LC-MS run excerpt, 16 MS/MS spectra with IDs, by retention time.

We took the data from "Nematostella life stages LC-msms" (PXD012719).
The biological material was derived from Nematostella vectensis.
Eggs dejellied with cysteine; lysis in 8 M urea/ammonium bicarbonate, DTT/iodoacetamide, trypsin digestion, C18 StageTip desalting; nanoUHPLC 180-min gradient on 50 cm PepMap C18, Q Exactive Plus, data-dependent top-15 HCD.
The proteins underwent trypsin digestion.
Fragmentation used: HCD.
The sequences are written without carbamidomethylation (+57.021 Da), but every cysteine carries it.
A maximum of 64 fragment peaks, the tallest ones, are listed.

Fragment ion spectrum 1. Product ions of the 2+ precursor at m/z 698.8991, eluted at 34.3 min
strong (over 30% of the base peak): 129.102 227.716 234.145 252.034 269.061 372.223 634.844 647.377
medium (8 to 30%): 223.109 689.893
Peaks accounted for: y2 +SK at 234.15 | y6 at 647.38 | y12++ at 634.84 | b3 +KKD at 372.22 | y1-H2O at 129.10 | precursor-H2O++ at 689.89
ID: KKDHGAITIQASK, 90%
Explained intensity: 55%
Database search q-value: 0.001
From protein: Profilin (NEMVEDRAFT_v1g246711, A7SQ65)
Residues the ladder does not order: K2-D3, H4-I7, T8-A11, S12-K13

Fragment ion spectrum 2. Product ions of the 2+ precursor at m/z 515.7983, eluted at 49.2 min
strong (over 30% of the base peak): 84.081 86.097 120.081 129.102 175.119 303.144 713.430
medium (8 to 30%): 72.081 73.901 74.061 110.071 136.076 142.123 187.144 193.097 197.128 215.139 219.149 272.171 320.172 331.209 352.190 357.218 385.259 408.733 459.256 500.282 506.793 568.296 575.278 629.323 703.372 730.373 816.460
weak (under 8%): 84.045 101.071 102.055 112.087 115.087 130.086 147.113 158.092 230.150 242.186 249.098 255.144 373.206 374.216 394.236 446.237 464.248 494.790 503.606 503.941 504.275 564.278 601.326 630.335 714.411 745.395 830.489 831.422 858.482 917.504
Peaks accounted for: y1 +R at 175.12 | y3 +GV at 331.21 | y4 +D at 446.24 | y5 +E at 575.28 | y6 +K at 703.37 | y6++ at 352.19 | y7 +L at 816.46 | y7++ at 408.73 | y8 +T at 917.50 | y8++ at 459.26 | b2 +IT at 215.14 | y1-NH3 at 158.09 | b2-H2O at 197.13 | a2 at 187.14 | precursor-H2O++ at 506.79 | V immonium at 72.08 | T immonium at 74.06 | E-H2O immonium at 84.05 | K-NH3 immonium at 84.08 | L/I immonium at 86.10 | E immonium at 102.06 | R-NH3 immonium at 112.09
ID: ITLKEDGVR, 99%
Explained intensity: 48%
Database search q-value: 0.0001
From protein: Phosphate carrier protein, mitochondrial (NEMVEDRAFT_v1g194342, A7SWV8)
Residues the ladder does not order: G7-V8

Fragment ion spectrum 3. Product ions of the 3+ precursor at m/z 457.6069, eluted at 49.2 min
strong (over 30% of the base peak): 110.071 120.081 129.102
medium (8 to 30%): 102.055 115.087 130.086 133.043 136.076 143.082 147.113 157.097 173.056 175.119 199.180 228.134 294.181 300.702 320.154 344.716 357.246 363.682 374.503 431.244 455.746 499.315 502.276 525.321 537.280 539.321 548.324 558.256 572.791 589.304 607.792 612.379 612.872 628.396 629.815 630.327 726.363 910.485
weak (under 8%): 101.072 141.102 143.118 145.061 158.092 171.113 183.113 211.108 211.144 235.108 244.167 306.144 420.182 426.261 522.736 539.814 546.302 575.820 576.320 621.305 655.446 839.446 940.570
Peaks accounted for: y1 +K at 147.11 | y2 +F at 294.18 | y3 +H at 431.24 | y4 +A at 502.28 | y5 +Q at 630.33 | y9++ at 548.32 | y10++ +K at 612.38 | b5 at 628.40 | b8 +IQA at 940.57 | b9++ +H at 539.32 | y1-H2O at 129.10 | y1-NH3 at 130.09 | y9-NH3++ at 539.81 | b7-H2O++ at 426.26 | Q immonium at 101.07 | H immonium at 110.07 | F immonium at 120.08
ID: FKRPVIQAHFK, 99%
Explained intensity: 44%
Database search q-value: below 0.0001
From protein: Long-chain-fatty-acid--CoA ligase (NEMVEDRAFT_v1g239941, A7RQC0)
Residues the ladder does not order: R3-V5

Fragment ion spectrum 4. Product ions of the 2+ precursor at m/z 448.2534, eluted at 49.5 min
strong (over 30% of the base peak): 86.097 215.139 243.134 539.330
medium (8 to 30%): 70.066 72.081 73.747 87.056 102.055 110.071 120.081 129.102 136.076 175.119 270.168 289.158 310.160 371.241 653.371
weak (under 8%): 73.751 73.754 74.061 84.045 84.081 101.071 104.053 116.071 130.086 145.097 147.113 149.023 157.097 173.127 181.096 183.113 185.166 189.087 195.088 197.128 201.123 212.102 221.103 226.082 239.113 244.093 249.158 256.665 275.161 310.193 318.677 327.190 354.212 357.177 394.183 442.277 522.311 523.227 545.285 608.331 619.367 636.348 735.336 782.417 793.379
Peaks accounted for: y1 +R at 175.12 | y3 +PV at 371.24 | y4 +A at 442.28 | y5 +P at 539.33 | y5++ at 270.17 | y6 +N at 653.37 | y6++ at 327.19 | y7 +E at 782.42 | b2 +LE at 243.13 | b3 +N at 357.18 | y3-NH3 at 354.21 | y6-NH3 at 636.35 | y6-NH3++ at 318.68 | a2 at 215.14 | internal PV at 197.13 | internal NP at 212.10 | internal EN-H2O at 226.08 | internal EN at 244.09 | P immonium at 70.07 | V immonium at 72.08 | E-H2O immonium at 84.05 | L/I immonium at 86.10 | N immonium at 87.06 | E immonium at 102.06
ID: LENPAPVR, 99%
Explained intensity: 71%
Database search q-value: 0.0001
From protein: 60S ribosomal protein L3 (NEMVEDRAFT_v1g237519, A7SU78)
Residues the ladder does not order: P6-V7

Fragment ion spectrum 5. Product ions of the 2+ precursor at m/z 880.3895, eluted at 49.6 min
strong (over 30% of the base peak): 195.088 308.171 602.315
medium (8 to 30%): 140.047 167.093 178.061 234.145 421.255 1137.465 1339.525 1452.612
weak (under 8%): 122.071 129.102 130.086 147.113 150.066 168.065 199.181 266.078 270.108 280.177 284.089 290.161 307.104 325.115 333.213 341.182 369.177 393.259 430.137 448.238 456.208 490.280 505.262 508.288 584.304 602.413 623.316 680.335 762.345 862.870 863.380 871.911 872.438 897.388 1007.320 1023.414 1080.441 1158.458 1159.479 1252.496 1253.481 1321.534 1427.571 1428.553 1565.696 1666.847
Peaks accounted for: y1 +K at 147.11 | y2 +S at 234.15 | y3 +V at 333.21 | y4 +D at 448.24 | y5 +G at 505.26 | y6 +P at 602.32 | y7 +C at 762.35 | y9 +CT at 1023.41 | y10 +G at 1080.44 | y11 +G at 1137.47 | y12 +D at 1252.50 | y13 +S at 1339.53 | y14 +I at 1452.61 | y15 +I at 1565.70 | b2 +GH at 195.09 | b3 +I at 308.17 | b4 +I at 421.26 | b5 +S at 508.29 | b6 +D at 623.32 | b7 +G at 680.34 | b8++ +G at 369.18 | b9 +C at 897.39 | b11 +TC at 1158.46 | b14 +PGD at 1427.57 | y1-H2O at 129.10 | y1-NH3 at 130.09 | y6-H2O at 584.30 | b3-H2O at 290.16 | b5-H2O at 490.28 | a2 at 167.09 | a3 at 280.18 | a4 at 393.26 | internal PGD at 270.11 | internal CPGD at 430.14 | internal PGDVS at 456.21
ID: GHIISDGGCTCPGDVSK, 99%
Explained intensity: 84%
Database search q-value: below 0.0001
From protein: GMP reductase (NEMVEDRAFT_v1g227565, A7SWU4)
Residues the ladder does not order: G1-H2

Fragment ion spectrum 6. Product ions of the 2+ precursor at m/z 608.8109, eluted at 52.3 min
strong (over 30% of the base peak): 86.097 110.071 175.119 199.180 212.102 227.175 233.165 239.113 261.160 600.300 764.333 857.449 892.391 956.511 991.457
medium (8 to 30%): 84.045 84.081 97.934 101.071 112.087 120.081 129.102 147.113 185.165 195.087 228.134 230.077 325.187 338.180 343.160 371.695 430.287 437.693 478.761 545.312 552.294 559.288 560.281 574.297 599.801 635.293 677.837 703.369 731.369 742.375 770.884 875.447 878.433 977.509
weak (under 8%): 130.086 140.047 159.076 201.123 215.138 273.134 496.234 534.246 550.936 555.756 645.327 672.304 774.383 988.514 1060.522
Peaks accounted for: y1 +R at 175.12 | y3 +VR at 430.29 | y4 +D at 545.31 | y9++ at 560.28 | b2 +PN at 212.10 | b3 +L at 325.19 | b6 +TMD at 672.30 | precursor-H2O++ at 599.80 | precursor-NH3++ at 600.30 | L/I immonium at 86.10 | R-NH3 immonium at 112.09
ID: PNLTMDDVRR, 98%
Explained intensity: 25%
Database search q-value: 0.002
From protein: Uncharacterized protein (NEMVEDRAFT_v1g243450, A7S7W7)
Residues the ladder does not order: T4-D6, V8-R9

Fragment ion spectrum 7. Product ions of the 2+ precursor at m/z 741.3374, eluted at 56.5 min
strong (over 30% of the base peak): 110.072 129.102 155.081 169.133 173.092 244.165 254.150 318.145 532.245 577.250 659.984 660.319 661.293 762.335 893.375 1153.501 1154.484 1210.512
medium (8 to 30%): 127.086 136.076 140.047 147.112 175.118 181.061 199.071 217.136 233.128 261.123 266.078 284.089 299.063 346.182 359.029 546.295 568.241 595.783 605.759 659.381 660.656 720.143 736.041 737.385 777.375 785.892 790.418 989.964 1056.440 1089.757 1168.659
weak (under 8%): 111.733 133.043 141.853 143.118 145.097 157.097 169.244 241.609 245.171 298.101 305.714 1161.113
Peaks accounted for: y1 +R at 175.12 | y3 +GN at 346.18 | y5 +GE at 532.25 | y6 +E at 661.29 | y7 +T at 762.34 | y8 +M at 893.38 | y9 +Y at 1056.44 | y10 +P at 1153.50 | y10++ at 577.25 | y11 +G at 1210.51 | y11++ at 605.76 | b2 +AT at 173.09 | y10-H2O++ at 568.24 | b2-H2O at 155.08 | b3-H2O at 254.15 | a2 at 145.10 | a3 at 244.17 | internal VG-CO at 129.10 | internal VG at 157.10 | internal PY-CO at 233.13 | internal PY at 261.12 | internal GPY at 318.15 | Y immonium at 136.08
ID: ATVGPYMTEGEGNR, 99%
Explained intensity: 57%
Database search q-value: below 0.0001
From protein: DRBM domain-containing protein (NEMVEDRAFT_v1g190042, A7SHZ5)
Residues the ladder does not order: A1-T2, G10-E11, G12-N13

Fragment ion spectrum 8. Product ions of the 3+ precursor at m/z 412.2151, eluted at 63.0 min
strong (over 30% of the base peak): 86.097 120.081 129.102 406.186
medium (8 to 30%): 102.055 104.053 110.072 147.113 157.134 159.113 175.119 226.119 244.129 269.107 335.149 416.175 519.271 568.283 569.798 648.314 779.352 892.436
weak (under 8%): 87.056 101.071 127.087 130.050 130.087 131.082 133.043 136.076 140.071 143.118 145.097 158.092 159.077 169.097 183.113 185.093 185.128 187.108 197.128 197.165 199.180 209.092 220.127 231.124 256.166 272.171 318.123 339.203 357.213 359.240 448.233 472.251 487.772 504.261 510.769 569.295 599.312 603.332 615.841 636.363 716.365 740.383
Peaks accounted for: y1 +R at 175.12 | y2 +C at 335.15 | y3 +A at 406.19 | y4 +L at 519.27 | y5 +E at 648.31 | y6 +M at 779.35 | y7 +L at 892.44 | y8++ +K at 510.77 | y9++ +D at 568.28 | b6 at 716.37 | y1-NH3 at 158.09 | y2-NH3 at 318.12 | a2 at 187.11 | internal LA-CO at 157.13 | internal LA at 185.13 | internal DK at 244.13 | internal DKL at 357.21 | L/I immonium at 86.10 | E immonium at 102.06 | M immonium at 104.05 | C(cam) immonium at 133.04
ID: VDKLMELACR, 99%
Explained intensity: 52%
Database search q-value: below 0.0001
From protein: Tetratricopeptide repeat protein 38 (NEMVEDRAFT_v1g157950, A7RFK6)
Residues the ladder does not order: none

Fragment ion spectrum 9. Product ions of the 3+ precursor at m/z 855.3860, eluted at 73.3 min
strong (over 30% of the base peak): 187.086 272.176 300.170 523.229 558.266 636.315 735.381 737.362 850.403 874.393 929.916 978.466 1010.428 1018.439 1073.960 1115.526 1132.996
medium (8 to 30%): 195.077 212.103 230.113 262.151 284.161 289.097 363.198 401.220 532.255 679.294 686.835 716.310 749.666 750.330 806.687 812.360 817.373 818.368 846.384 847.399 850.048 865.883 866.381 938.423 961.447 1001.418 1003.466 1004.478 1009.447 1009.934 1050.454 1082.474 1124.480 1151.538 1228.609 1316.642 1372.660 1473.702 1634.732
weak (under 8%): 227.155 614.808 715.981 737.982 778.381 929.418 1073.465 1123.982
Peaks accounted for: y2 +SR at 262.15 | y3 +T at 363.20 | y4 +C at 523.23 | y5 +L at 636.32 | y6 +V at 735.38 | y7 +D at 850.40 | y8 +Q at 978.47 | y9 +H at 1115.53 | y9++ at 558.27 | y10 +L at 1228.61 | y10++ at 614.81 | y12 +GS at 1372.66 | y12++ at 686.84 | y13 +T at 1473.70 | y13++ at 737.36 | y15++ +NC at 874.39 | y16++ +Q at 938.42 | y17++ +C at 1018.44 | y18++ +Q at 1082.47 | y19++ +T at 1133.00 | b2 +LW at 300.17 | b3 +T at 401.22 | b6 +QCQ at 817.37 | y8-NH3 at 961.45 | y15-NH3++ at 865.88 | y16-H2O++ at 929.42 | y16-NH3++ at 929.92 | y17-NH3++ at 1009.93 | y18-H2O++ at 1073.47 | y18-NH3++ at 1073.96 | y19-H2O++ at 1123.98 | y19-NH3++ at 1124.48 | a2 at 272.18 | internal TQ-H2O at 212.10 | internal TQ at 230.11 | internal QC at 289.10 | y15-NH3++ iso1 at 866.38 | y17-NH3++ iso1 at 1010.43
ID: LWTQCQNCTGSLHQDVLCTSR, 99%
Explained intensity: 77%
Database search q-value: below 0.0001
From protein: DNA polymerase (NEMVEDRAFT_v1g233970, A7RH52)
Residues the ladder does not order: L1-W2, N7-C8, G10-S11, S20-R21

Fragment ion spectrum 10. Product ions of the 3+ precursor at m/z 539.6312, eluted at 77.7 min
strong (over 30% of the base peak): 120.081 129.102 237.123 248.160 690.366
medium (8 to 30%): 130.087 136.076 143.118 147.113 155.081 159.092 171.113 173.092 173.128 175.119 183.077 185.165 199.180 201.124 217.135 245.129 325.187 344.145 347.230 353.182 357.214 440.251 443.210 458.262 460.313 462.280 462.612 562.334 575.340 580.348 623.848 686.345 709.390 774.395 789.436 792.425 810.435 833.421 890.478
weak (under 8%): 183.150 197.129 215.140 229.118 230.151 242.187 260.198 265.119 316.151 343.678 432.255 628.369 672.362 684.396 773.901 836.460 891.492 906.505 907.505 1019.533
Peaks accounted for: y1 +K at 147.11 | y2 +T at 248.16 | y3 +V at 347.23 | y4 +L at 460.31 | y5 +D at 575.34 | y6 +D at 690.37 | y7 +V at 789.44 | y8 +T at 890.48 | y9 +E at 1019.53 | y11++ +KV at 623.85 | y1-H2O at 129.10 | y1-NH3 at 130.09 | y2-H2O at 230.15 | y6-H2O at 672.36 | b2-H2O at 183.08 | b4-H2O at 353.18 | b6-H2O at 580.35 | b7-H2O at 709.39 | b8-H2O at 810.44 | a2 at 173.09 | internal TVD at 316.15 | internal DDL at 344.15 | internal KVE at 357.21 | internal KVET at 458.26
ID: EAGIKVETVDDLVTK, 99%
Explained intensity: 51%
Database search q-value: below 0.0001
From protein: Electron transfer flavoprotein subunit beta (NEMVEDRAFT_v1g154387, A7TC47)
Residues the ladder does not order: E1-I4, K5-V6

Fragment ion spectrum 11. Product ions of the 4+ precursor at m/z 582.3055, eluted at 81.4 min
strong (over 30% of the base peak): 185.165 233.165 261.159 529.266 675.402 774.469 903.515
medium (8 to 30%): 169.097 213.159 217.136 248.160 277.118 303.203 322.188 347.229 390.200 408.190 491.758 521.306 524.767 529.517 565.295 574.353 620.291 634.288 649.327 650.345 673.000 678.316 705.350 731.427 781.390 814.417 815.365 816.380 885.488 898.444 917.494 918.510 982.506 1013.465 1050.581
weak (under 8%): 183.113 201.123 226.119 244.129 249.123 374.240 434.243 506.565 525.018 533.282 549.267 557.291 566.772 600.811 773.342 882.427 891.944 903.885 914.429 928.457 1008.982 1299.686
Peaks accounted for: y3 +TWK at 434.24 | y4 +D at 549.27 | y5 +E at 678.32 | y6 +H at 815.37 | y6++ at 408.19 | y7 +V at 914.43 | y9++ +FA at 566.77 | y17+++ at 649.33 | y18++ +A at 1008.98 | y18+++ at 673.00 | y19+++ +P at 705.35 | y19++++ at 529.27 | b2 +LV at 213.16 | b6-H2O at 521.31 | b8-H2O at 774.47 | a2 at 185.17 | y19++++ iso1 at 529.52
ID: LVPATGRPFSPAFAVHEDTWK, 90%
Explained intensity: 33%
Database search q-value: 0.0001
From protein: Hcy-binding domain-containing protein (NEMVEDRAFT_v1g178461, A7RIN5)
Residues the ladder does not order: L1-V2, T5-A12, F13-A14, T19-K21

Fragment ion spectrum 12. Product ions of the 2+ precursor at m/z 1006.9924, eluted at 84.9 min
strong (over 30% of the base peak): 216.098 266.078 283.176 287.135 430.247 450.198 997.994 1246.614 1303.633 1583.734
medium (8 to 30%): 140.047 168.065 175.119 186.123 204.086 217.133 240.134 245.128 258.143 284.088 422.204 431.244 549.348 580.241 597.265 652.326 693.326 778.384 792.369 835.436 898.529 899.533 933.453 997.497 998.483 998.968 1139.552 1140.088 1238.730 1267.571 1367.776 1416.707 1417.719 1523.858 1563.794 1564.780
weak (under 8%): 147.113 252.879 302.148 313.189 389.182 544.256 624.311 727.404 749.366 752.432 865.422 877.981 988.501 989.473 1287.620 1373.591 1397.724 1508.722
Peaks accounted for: y1 +K at 147.11 | y6 at 778.38 | y7 +S at 865.42 | y11 at 1373.59 | y13 +PL at 1583.73 | y13++ at 792.37 | y16++ +PGK at 933.45 | b2 +FP at 245.13 | b3 +G at 302.15 | b4 +K at 430.25 | a2 at 217.13 | precursor-H2O++ at 997.99 | precursor-NH3++ at 998.48 | internal PGK at 283.18
ID: FPGKPLAYNCSPSFNWK, 99%
Explained intensity: 28%
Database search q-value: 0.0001
From protein: isocitrate lyase (NEMVEDRAFT_v1g179675, A7RM89)
Residues the ladder does not order: P5-L6, A7-C10, P12-W16

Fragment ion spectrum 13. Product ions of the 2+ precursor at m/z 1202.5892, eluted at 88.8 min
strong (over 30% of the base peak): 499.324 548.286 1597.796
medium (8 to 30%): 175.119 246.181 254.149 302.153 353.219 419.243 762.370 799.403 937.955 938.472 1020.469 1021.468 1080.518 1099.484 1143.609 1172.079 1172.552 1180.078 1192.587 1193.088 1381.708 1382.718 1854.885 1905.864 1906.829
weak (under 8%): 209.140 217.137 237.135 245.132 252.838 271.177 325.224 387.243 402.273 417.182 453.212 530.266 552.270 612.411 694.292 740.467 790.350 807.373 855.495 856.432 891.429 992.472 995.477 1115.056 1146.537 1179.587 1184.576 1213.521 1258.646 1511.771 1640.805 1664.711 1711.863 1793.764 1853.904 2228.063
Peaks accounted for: y2 +VK at 246.18 | y4 +GV at 402.27 | y5 +P at 499.32 | y6 +I at 612.41 | y7 +Q at 740.47 | y8 +D at 855.50 | y10 +CK at 1143.61 | y11 +D at 1258.65 | y14 +PNQ at 1597.80 | y14++ at 799.40 | y15 +N at 1711.86 | y15++ at 856.43 | y16++ +Y at 937.96 | y17++ +D at 995.48 | y19++ +GI at 1080.52 | b2 +IM at 245.13 | b3 +G at 302.15 | b5 +ID at 530.27 | b7 +YN at 807.37 | b10 +PNQ at 1146.54 | b14 at 1664.71 | b16 +QI at 1905.86 | b7-NH3 at 790.35 | b18-H2O++ at 1021.47 | a2 at 217.14 | internal PGV at 254.15 | internal PGVV at 353.22 | internal MGID at 417.18
ID: IMGIDYNPNQDCKDQIPGVVK, 99%
Explained intensity: 49%
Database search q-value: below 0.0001
From protein: SEA domain-containing protein (NEMVEDRAFT_v1g237766, A7RF02)
Residues the ladder does not order: I1-M2, P8-Q10, C12-K13, G18-V19, V20-K21

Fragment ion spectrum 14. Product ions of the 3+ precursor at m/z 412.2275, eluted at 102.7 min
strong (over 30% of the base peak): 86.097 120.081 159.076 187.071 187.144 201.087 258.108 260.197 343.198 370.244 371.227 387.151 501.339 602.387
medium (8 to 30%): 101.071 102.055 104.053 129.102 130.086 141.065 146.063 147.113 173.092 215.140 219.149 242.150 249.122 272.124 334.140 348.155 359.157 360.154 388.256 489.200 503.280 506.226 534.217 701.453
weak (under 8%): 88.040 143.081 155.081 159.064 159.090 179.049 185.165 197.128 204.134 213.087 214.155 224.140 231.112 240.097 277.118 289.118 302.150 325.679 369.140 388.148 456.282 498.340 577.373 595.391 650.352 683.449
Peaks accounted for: y1 +K at 147.11 | y2 +L at 260.20 | y3 +Q at 388.26 | y4 +I at 501.34 | y5 +T at 602.39 | y6 +V at 701.45 | b2 +DA at 187.07 | b3 +A at 258.11 | b4 +E at 387.15 | b5 +F at 534.22 | y1-H2O at 129.10 | y1-NH3 at 130.09 | y3-H2O at 370.24 | y3-NH3 at 371.23 | y6-H2O at 683.45 | b3-H2O at 240.10 | b4-H2O at 369.14 | a1 at 88.04 | a2 at 159.08 | a4 at 359.16 | a5 at 506.23 | internal AA at 143.08 | internal AE-CO at 173.09 | internal TI-CO at 187.14 | internal TI-H2O at 197.13 | internal AE at 201.09 | internal IQ-CO at 214.16 | internal TI at 215.14 | internal IQ at 242.15 | internal EF-CO at 249.12 | internal AAE at 272.12 | internal EF at 277.12 | internal TIQ at 343.20 | internal AEF at 348.16 | internal TIQL at 456.28 | L/I immonium at 86.10 | Q immonium at 101.07 | E immonium at 102.06 | F immonium at 120.08
ID: DAAEFVTIQLK, 99%
Explained intensity: 86%
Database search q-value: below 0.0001
From protein: Vitellogenin (NEMVEDRAFT_v1g205229, A7S177)
Residues the ladder does not order: D1-A2

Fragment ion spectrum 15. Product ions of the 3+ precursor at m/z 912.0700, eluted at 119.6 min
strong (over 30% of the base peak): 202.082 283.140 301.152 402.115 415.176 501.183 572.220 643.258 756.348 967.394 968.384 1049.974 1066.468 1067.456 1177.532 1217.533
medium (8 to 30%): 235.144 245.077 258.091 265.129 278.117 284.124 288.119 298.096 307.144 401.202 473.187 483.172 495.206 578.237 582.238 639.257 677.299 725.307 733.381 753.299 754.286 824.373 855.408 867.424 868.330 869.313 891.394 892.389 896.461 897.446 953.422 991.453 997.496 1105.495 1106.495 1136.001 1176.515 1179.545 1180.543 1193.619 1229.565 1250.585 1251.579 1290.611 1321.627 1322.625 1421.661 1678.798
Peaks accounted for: y2 +CV at 278.12 | y3 +H at 415.18 | y4 +Y at 578.24 | y5 +F at 725.31 | y6 +V at 824.37 | y7 +E at 953.42 | y9 +YI at 1229.57 | y13 at 1678.80 | y16++ +PCY at 1049.97 | y18++ +GD at 1136.00 | y19++ +Y at 1217.53 | b2 +NS at 202.08 | b3 +V at 301.15 | b15++ at 891.39 | b3-H2O at 283.14 | b3-NH3 at 284.12
ID: NSVYGDPCYGTYKYIEVFYHCV, 99%
Explained intensity: 29%
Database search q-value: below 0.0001
From protein: SUEL-type lectin domain-containing protein (NEMVEDRAFT_v1g111951, A7SB49)
Residues the ladder does not order: N1-S2, G5-D6, P7-Y9, G10-K13, Y14-I15, C21-V22

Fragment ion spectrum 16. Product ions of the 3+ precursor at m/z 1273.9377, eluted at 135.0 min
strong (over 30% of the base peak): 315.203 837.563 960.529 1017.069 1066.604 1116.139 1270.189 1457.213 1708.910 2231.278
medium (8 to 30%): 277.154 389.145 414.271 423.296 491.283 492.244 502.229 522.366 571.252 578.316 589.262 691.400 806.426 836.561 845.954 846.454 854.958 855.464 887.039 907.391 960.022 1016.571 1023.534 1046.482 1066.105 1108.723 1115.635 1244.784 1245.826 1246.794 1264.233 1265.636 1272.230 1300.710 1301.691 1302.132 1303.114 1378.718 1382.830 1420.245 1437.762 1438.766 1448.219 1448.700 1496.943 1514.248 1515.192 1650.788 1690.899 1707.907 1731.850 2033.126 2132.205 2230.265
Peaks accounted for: y5 at 491.28 | y6 +S at 578.32 | y7 +I at 691.40 | y8 +D at 806.43 | y11 +CLW at 1265.64 | y12 +I at 1378.72 | y15 +DHT at 1731.85 | y19++ at 1046.48 | y24++ at 1302.13 | y27++ +PNV at 1457.21 | y28++ +N at 1514.25 | y30++ +SW at 1650.79 | b8 at 907.39 | y27-H2O++ at 1448.22 | y27-NH3++ at 1448.70 | b4-H2O at 389.15 | b5-H2O at 502.23 | b6-H2O at 589.26
ID: EGYGLSWNPNVNGNLLSASDDHTICLWDISSGISK, 90%
Explained intensity: 24%
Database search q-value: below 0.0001
From protein: Histone-binding protein RBBP4-like N-terminal domain-containing protein (NEMVEDRAFT_v1g165676, A7S2K4)
Residues the ladder does not order: E1-L5, S6-W7, P9-V11, N12-L16, S17-D20, D21-T23, C25-W27, S31-K35